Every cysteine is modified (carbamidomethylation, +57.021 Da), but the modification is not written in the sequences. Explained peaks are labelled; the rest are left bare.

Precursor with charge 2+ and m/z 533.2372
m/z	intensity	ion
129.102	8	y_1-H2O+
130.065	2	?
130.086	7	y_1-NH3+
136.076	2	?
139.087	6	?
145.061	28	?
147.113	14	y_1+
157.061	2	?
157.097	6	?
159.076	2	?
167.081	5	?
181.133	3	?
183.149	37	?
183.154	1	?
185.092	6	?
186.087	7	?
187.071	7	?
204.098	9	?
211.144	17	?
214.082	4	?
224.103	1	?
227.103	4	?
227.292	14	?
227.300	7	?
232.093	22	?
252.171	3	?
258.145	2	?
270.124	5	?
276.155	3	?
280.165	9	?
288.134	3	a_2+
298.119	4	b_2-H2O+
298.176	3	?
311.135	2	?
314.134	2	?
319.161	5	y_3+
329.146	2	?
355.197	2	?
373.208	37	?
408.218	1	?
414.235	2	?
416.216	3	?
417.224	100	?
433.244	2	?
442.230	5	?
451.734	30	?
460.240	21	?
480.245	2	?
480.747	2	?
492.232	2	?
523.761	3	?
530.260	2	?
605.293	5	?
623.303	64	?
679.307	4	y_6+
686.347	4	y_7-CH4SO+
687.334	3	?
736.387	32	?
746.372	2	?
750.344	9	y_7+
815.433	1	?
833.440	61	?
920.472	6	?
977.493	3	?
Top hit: EWAM[+15.9949]NVGDK [high]
Calculated monoisotopic mass: 1064.4597 Da
Mass error: +0.1 ppm
Share of listed intensity explained: 9%
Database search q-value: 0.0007
Source protein: Catechol O-methyltransferase (COMT, P21964)
Species: Homo sapiens

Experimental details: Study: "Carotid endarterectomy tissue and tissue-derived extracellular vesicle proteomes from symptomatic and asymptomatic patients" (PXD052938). The biological source of the sample is Homo sapiens. Enzyme: trypsin. MS2 spectra: HCD, acquired on Orbitrap Exploris 480.